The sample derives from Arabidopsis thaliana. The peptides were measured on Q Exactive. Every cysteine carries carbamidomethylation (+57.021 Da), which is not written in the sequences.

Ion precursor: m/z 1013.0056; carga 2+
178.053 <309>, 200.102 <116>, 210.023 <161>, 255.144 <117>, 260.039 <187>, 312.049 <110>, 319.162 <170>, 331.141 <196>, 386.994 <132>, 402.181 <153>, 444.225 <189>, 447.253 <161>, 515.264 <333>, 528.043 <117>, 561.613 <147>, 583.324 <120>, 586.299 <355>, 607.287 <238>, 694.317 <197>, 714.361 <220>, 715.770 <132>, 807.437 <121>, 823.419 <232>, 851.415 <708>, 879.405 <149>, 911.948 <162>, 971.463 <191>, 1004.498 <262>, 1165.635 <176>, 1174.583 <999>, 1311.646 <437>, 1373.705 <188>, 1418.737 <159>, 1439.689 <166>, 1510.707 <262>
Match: AAGMALAQHPVVNASCKDGK - 0.99
PTMs: only the fixed ones | Formula: C84H141N27O27S2 | Precursor mass error: +1.7 ppm | Share of listed intensity explained: 68% | Bonds covered: 12 of 19 | Protein match: Dihydrolipoyllysine-residue acetyltransferase component 4 of pyruvate dehydrogenase complex, chloroplastic (LTA2, Q9SQI8) | Protein positions: 316-335 | Observed mass: 2023.997 Da | Residues whose order the peaks leave open: A1-G3, P10-V12, N13-A14, D18-K20
Ion assignments:
- y11, 1174.58
- b9, 851.42
- y12, 1311.65
- b7, 586.30
- b6, 515.26
- precursor-NH3++, 1004.50
- y14, 1510.71
- y5, 607.29
- a9, 823.42
- b8, 714.36
- y6, 694.32
- b4, 331.14
- y3, 319.16
- y13, 1439.69
- y4, 447.25
- b15, 1418.74
- b5, 402.18
- y8, 879.41
- b3, 200.10